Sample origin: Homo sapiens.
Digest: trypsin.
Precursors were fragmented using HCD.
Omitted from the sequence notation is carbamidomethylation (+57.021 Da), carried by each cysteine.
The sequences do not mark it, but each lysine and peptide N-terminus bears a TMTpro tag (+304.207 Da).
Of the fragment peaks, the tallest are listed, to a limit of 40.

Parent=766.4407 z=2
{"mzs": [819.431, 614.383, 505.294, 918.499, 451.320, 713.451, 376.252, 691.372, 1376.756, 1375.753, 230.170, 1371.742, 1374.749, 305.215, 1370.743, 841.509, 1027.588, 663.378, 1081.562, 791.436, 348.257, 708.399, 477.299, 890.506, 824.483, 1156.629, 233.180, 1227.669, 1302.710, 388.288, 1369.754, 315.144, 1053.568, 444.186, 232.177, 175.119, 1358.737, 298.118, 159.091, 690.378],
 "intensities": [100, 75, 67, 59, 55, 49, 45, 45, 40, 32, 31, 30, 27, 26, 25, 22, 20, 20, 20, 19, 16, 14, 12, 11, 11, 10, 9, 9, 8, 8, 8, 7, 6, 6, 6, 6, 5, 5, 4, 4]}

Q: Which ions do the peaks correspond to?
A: y1+ (451.32), y2+ (614.38), y3+ (713.45), y4+ (841.51), y5+ (1027.59), y6+ (1156.63), b1+ (376.25), b2+ (505.29), b3+ (691.37), b4+ (819.43), b5+ (918.50), b6+ (1081.56), y4-NH3+ (824.48), a1+ (348.26), a2+ (477.30), a3+ (663.38), a4+ (791.44), a5+ (890.51), a6+ (1053.57), internal-WQ (315.14), internal-EWQ (444.19), Imm-W (159.09), whole tag (305.22)

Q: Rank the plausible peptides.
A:
* AEWQVYK (0.99)

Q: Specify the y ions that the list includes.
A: y1, y2, y3, y4, y5 and y6.